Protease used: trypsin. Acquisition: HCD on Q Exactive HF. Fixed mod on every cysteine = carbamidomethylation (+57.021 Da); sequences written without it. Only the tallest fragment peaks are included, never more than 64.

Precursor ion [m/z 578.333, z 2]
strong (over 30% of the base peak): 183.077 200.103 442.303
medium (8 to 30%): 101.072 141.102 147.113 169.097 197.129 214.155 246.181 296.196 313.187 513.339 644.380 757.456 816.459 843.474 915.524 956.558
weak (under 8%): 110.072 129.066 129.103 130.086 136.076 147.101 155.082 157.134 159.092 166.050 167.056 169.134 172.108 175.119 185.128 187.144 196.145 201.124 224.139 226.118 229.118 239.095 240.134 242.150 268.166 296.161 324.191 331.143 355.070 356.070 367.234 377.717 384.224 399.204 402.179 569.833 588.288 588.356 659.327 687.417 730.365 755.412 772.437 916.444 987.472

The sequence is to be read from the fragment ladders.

A precursor at m/z 578.333 with charge 2+ means a neutral mass of 1154.651 Da.

Take water plus a proton (19.018) as the start and read the y series from the C-terminus:
y1 147.113: +128.095 = K
y2 246.181: +99.068 = V
y4 442.303: +196.122 = a gap, perhaps P + V
y5 513.339: +71.036 = A
y6 644.380: +131.041 = M
y7 772.437: +128.057 = Q
y8 843.474: +71.037 = A
y9 956.558: +113.084 = L/I
Delta (MH+ - last y): 199.10 = a gap, perhaps A + Q

b series, N-terminal end first, starting from the mass of a proton (1.007):
b2 200.103: +199.096 = a gap, perhaps A + Q
b3 313.187: +113.084 = L/I
b4 384.224: +71.037 = A

Putting the steps together: [gap 199.096]LAQMA[gap 196.122]VK. This is not a full sequence. L stands for leucine or isoleucine, which have the same mass.

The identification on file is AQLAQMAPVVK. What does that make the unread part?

The gap of 199.096 is AQ, calculated 199.096.
The gap of 196.122 is PV, calculated 196.121.
Total: 1154.648 Da calculated, 1154.651 Da from the precursor.

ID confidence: secure
Ions assigned: 147.113: y1, 246.181: y2, 442.303: y4, 513.339: y5, 644.380: y6, 772.437: y7, 843.474: y8, 956.558: y9, 200.103: b2, 313.187: b3, 384.224: b4, 129.103: y1-H2O, 130.086: y1-NH3, 755.412: y7-NH3, 183.077: b2-NH3, 296.161: b3-NH3, 172.108: a2, 141.102: internal AP-CO, 157.134: internal LA-CO, 169.097: internal AP, 169.134: internal PV-CO, 185.128: internal LA, 197.129: internal PV, 214.155: internal QL-CO, 242.150: internal QL, 268.166: internal APV, 296.196: internal PVV, 331.143: internal AQM, 367.234: internal APVV, 399.204: internal MAPV, 402.179: internal AQMA, 101.072: Imm-Q